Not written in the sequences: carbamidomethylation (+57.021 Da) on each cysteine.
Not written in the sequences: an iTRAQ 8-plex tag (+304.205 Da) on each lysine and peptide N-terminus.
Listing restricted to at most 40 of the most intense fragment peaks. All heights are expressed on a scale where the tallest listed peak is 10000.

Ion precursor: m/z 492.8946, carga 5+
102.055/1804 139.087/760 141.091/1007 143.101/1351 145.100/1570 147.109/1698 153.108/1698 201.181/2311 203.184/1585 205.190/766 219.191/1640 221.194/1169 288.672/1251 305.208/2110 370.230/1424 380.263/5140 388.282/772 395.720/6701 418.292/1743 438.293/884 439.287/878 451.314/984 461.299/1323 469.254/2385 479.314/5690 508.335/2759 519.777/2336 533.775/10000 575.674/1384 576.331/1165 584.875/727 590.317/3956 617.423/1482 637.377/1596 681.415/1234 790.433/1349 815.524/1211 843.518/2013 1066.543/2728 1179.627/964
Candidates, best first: {"RDVDFELIKVEGK": "99%"}
Modified residues: only the fixed ones; Theoretical neutral mass: 2459.4516 Da; Error: -6.1 ppm; Explained intensity: 46%; Protein: T-complex protein 1 subunit epsilon (CCT5, A0A452F3U3); Position in protein: 202-214; Observed mass: 2459.437 Da
Fragment ions:
102.055/1804[imm E] 139.087/760[?] 141.091/1007[?] 143.101/1351[?] 145.100/1570[?] 147.109/1698[?] 153.108/1698[?] 201.181/2311[?] 203.184/1585[?] 205.190/766[?] 219.191/1640[?] 221.194/1169[?] 288.672/1251[b2++] 305.208/2110[?] 370.230/1424[?] 380.263/5140[?] 388.282/772[?] 395.720/6701[b4++] 418.292/1743[?] 438.293/884[?] 439.287/878[?] 451.314/984[y1] 461.299/1323[?] 469.254/2385[b5++] 479.314/5690[?] 508.335/2759[y2] 519.777/2336[?] 533.775/10000[b6++] 575.674/1384[b9+++] 576.331/1165[?] 584.875/727[y5++] 590.317/3956[b7++] 617.423/1482[?] 637.377/1596[y3] 681.415/1234[?] 790.433/1349[b4] 815.524/1211[?] 843.518/2013[?] 1066.543/2728[b6] 1179.627/964[b7]

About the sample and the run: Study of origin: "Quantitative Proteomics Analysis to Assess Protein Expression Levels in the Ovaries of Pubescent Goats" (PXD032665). The sample was taken from Capra hircus. Recorded for this sample: strain: Anhui white goat; material: ovary; itraq mix: prepubertal and pubertal ovaries. The protein sample was treated with trypsin for digestion. The data come from Q Exactive HF.